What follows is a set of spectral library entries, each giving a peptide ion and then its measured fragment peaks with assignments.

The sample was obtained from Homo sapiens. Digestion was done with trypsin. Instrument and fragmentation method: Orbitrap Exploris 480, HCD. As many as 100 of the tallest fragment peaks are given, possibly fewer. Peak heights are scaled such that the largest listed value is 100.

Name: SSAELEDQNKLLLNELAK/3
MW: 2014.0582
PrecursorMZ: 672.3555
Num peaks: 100
110.071 23
120.080 80
129.065 40
129.101 87 y1-H2O
130.086 26 y1-NH3
131.081 19 int(SA-CO)
136.075 37
147.076 84 a2
147.112 66 y1
155.081 9
157.060 58 b2-H2O
159.077 18 int(SA)
159.112 10
173.091 27 int(AE-CO)
173.127 100
175.070 57 b2
175.117 21
183.076 12 int(AE-H2O)
183.148 9
185.164 12
187.107 74
187.143 10
197.128 13
199.179 12 int(LL-CO)
200.139 12 y2-H2O
201.087 51 int(AE)
201.122 77 y2-NH3
212.103 14
213.085 10
214.155 11
215.101 33
215.138 25 int(EL-CO)
218.149 46 y2
225.122 11 int(EL-H2O)
226.119 9
227.101 13
227.174 10 int(LL)
228.097 80 b3-H2O
228.132 12 int(LN)
229.119 12
234.144 11
243.135 23 int(EL)
244.093 17 int(DQ)
246.107 13 b3
286.137 21
326.171 13
331.232 26 y3
343.159 29
347.154 9 a4
357.180 10
375.150 18 b4
385.207 9
413.177 9
460.275 10 y4
468.240 10
486.235 9
497.317 12
574.318 38 y5
601.315 61
633.873 13 y11-NH3²⁺
634.377 14 y11-NH3²⁺+i
652.372 8
669.400 13
687.401 48 y6
699.897 24 y12²⁺
709.367 9
710.346 10
714.396 14
720.391 11
721.354 13
755.406 14 y13-H2O²⁺
755.907 19 y13-NH3²⁺
764.422 36 y13²⁺
800.487 50 y7
812.442 14 y14-NH3²⁺
820.954 44 y14²⁺
821.466 48
852.426 10
855.465 12
876.468 14 y15-H2O²⁺
876.984 18
885.481 28 y15²⁺
887.434 11
912.477 9
913.570 45 y8
921.003 28 y16²⁺
921.502 42 y16²⁺+i
926.526 9
934.453 14
937.487 9
954.519 15
976.483 26
982.536 9
1043.540 12
1055.562 15
1075.556 10
1087.559 9
1142.583 9
1155.681 13
1176.592 16
Certainty: 0.99